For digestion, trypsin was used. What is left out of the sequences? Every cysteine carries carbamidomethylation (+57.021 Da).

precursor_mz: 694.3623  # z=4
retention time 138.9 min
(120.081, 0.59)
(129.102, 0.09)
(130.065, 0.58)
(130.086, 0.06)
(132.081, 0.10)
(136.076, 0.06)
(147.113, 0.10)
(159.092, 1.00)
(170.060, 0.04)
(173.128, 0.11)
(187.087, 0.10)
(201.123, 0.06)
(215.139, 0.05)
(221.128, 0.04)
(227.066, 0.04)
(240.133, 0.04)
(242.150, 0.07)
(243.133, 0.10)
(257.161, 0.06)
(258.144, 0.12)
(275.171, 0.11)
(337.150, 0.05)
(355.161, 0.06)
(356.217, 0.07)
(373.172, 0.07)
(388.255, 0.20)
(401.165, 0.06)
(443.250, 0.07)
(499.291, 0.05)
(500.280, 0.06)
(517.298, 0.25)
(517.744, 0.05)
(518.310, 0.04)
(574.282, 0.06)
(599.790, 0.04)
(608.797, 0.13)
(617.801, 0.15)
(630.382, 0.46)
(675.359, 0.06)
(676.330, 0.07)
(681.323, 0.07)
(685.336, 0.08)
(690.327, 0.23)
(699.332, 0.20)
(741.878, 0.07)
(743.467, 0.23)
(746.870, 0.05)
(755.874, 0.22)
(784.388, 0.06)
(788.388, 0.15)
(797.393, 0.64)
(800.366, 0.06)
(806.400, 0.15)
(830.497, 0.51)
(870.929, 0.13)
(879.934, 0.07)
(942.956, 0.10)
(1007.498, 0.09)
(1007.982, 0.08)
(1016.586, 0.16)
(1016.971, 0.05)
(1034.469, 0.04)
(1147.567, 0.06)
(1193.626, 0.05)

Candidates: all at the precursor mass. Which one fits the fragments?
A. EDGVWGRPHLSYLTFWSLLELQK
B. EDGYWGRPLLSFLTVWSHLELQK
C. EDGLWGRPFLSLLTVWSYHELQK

(A)
b and y ions matched to peaks: 19 for A, 5 for B and 4 for C.

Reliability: 0.99
Assignments: 120.081 [F immonium], 129.102 [y1-H2O], 130.086 [y1-NH3], 136.076 [Y immonium], 147.113 [y1], 159.092 [W immonium], 173.128 [int(LS-CO)], 201.123 [int(LS)], 215.139 [int(LT)], 227.066 [b2-H2O], 242.150 [int(LQ)], 243.133 [int(LE)], 257.161 [y2-H2O], 258.144 [y2-NH3], 275.171 [y2], 356.217 [int(LLE)], 373.172 [a4], 388.255 [y3], 401.165 [b4], 443.250 [int(SLLE)], 499.291 [y4-H2O], 517.298 [y4], 517.744 [b9²⁺], 574.282 [b10²⁺], 608.797 [b11-H2O²⁺], 617.801 [b11²⁺], 630.382 [y5], 690.327 [b12-H2O²⁺], 699.332 [b12²⁺], 743.467 [y6], 746.870 [b13-H2O²⁺], 755.874 [b13²⁺], 797.393 [b14-H2O²⁺], 800.366 [b7], 806.400 [b14²⁺], 830.497 [y7], 870.929 [b15-H2O²⁺], 879.934 [b15²⁺], 1007.982 [b17-NH3²⁺], 1016.586 [y8], 1034.469 [b9], 1147.567 [b10]